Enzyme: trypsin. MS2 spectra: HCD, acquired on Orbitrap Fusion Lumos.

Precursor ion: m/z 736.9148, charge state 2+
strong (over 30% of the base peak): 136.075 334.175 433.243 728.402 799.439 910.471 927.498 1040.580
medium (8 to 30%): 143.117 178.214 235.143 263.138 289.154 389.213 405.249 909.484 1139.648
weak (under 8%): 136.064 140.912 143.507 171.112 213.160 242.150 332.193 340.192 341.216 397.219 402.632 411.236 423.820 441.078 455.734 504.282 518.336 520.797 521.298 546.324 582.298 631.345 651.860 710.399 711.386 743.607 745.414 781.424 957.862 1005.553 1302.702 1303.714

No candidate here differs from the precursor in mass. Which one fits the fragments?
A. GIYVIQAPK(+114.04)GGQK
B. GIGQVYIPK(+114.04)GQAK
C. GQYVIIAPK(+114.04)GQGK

Choose A, GIYVIQAPK(+114.04)GGQK.

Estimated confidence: 98%
Peaks accounted for: y6 at 728.402, b3 at 334.175, y9 at 1040.580, y7 at 799.439, y8 at 927.498, imm(Y) at 136.075, y8-NH3 at 910.471, b4 at 433.243, y10 at 1139.648, int. YV-CO at 235.143, int. YV at 263.138, a4 at 405.249, a2 at 143.117, y4 at 389.213, b5 at 546.324, b2 at 171.112, int. IQ at 242.150, int. PK(+114.04)GGQ at 582.298, y5 at 631.345, y11 M+1 at 1303.714, y8-NH3 2+ at 455.734, y11 2+ at 651.860, y11 at 1302.702, int. APK(+114.04) at 411.236, y9 2+ M+1 at 521.298, int. YVIQ at 504.282, y9 2+ at 520.797, b7 at 745.414, int. PK(+114.04)G at 397.219, int. VI at 213.160, y3 at 332.193, int. VIQ at 341.216